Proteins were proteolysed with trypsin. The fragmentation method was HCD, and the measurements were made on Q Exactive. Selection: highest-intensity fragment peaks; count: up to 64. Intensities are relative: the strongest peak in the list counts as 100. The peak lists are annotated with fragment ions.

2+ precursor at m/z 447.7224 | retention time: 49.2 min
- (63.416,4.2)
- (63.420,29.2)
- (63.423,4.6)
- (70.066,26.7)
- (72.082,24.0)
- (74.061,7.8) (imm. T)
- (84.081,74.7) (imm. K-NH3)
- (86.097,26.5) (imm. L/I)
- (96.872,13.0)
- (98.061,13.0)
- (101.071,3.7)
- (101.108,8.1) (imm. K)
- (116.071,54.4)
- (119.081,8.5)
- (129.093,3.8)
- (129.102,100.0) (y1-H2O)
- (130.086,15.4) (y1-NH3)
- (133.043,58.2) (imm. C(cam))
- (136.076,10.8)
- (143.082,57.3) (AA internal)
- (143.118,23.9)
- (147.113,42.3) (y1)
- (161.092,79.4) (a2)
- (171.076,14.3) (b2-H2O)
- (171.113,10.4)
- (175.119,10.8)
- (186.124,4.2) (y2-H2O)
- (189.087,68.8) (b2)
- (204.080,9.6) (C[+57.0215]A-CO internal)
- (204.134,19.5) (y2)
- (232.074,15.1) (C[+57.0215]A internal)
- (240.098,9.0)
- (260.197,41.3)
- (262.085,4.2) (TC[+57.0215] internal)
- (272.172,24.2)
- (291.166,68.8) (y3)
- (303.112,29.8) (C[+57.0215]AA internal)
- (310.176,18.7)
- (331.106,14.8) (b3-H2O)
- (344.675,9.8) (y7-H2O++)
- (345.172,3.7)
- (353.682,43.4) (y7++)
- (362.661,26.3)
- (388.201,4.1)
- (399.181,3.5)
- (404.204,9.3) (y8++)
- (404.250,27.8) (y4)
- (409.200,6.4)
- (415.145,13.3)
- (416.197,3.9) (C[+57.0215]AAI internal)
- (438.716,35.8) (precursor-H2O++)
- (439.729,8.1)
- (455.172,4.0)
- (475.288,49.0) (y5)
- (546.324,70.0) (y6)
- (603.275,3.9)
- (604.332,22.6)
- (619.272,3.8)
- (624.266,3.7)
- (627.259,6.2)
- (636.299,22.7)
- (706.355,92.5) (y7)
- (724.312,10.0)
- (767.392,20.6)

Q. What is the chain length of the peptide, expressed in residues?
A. Peptide length = 9 residues.

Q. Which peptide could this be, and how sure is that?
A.
1. STC[+57.0215]AAISGK | 99%

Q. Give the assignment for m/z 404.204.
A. The m/z 404.204 peak is y8++, meaning the last 8 residues (TCAAISGK), charge 2+.

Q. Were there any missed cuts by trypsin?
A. Count: 0.